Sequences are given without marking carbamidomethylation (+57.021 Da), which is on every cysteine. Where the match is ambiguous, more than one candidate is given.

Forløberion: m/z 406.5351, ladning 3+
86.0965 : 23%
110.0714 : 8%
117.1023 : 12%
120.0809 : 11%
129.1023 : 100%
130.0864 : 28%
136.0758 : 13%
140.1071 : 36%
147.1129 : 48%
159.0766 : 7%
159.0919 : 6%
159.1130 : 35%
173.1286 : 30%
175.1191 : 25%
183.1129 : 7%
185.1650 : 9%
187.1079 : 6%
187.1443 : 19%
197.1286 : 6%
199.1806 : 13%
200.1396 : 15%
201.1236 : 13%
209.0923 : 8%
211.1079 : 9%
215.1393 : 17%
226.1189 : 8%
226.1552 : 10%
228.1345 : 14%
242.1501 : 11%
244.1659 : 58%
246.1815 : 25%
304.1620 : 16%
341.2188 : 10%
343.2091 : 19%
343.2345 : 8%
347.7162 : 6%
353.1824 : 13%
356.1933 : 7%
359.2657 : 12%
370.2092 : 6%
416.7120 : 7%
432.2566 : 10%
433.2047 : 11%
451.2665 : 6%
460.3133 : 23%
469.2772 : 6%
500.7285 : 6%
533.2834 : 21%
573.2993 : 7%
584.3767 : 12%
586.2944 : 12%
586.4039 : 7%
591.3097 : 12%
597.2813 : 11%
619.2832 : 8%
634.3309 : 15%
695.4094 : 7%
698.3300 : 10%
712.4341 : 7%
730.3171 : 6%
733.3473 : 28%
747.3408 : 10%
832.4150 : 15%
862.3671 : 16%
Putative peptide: LNKDQWEER
Confidence in the match: very high
Not ruled out: none in contention
PTMs: none
Molecular formula: C52H80N16O18
Protein: Moesin (MSN, P26038)
Position in protein: 163-171
Taxon: Homo sapiens
Observed mass: 1216.583 Da
Order not shown by the fragments: L1-N2
Peak identities:
86.0965 : 23% = L/I immonium
110.0714 : 8% = unassigned
117.1023 : 12% = unassigned
120.0809 : 11% = unassigned
129.1023 : 100% = unassigned
130.0864 : 28% = unassigned
136.0758 : 13% = unassigned
140.1071 : 36% = unassigned
147.1129 : 48% = unassigned
159.0766 : 7% = unassigned
159.0919 : 6% = W immonium
159.1130 : 35% = unassigned
173.1286 : 30% = unassigned
175.1191 : 25% = y1
183.1129 : 7% = unassigned
185.1650 : 9% = unassigned
187.1079 : 6% = unassigned
187.1443 : 19% = unassigned
197.1286 : 6% = unassigned
199.1806 : 13% = unassigned
200.1396 : 15% = a2
201.1236 : 13% = unassigned
209.0923 : 8% = unassigned
211.1079 : 9% = b2-NH3
215.1393 : 17% = unassigned
226.1189 : 8% = unassigned
226.1552 : 10% = unassigned
228.1345 : 14% = b2
242.1501 : 11% = unassigned
244.1659 : 58% = unassigned
246.1815 : 25% = unassigned
304.1620 : 16% = y2
341.2188 : 10% = unassigned
343.2091 : 19% = unassigned
343.2345 : 8% = unassigned
347.7162 : 6% = unassigned
353.1824 : 13% = unassigned
356.1933 : 7% = unassigned
359.2657 : 12% = unassigned
370.2092 : 6% = unassigned
416.7120 : 7% = unassigned
432.2566 : 10% = unassigned
433.2047 : 11% = y3
451.2665 : 6% = unassigned
460.3133 : 23% = unassigned
469.2772 : 6% = unassigned
500.7285 : 6% = unassigned
533.2834 : 21% = unassigned
573.2993 : 7% = unassigned
584.3767 : 12% = unassigned
586.2944 : 12% = unassigned
586.4039 : 7% = unassigned
591.3097 : 12% = unassigned
597.2813 : 11% = unassigned
619.2832 : 8% = y4
634.3309 : 15% = unassigned
695.4094 : 7% = unassigned
698.3300 : 10% = unassigned
712.4341 : 7% = unassigned
730.3171 : 6% = y5-NH3
733.3473 : 28% = unassigned
747.3408 : 10% = y5
832.4150 : 15% = unassigned
862.3671 : 16% = y6
Looks chimeric with: VQQLVPK/2 at m/z 406.26, with 147.1129 [y1], 244.1659 [y2], 343.2345 [y3], 356.1933 [b3], 469.2772 [b4], 584.3767 [y5], 712.4341 [y6]

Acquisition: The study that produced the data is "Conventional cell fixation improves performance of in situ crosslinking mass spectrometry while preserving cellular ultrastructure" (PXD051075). Species in the dataset: Escherichia coli and Homo sapiens. The protein sample was treated with trypsin for digestion. MS2 spectra: HCD, acquired on Orbitrap Eclipse.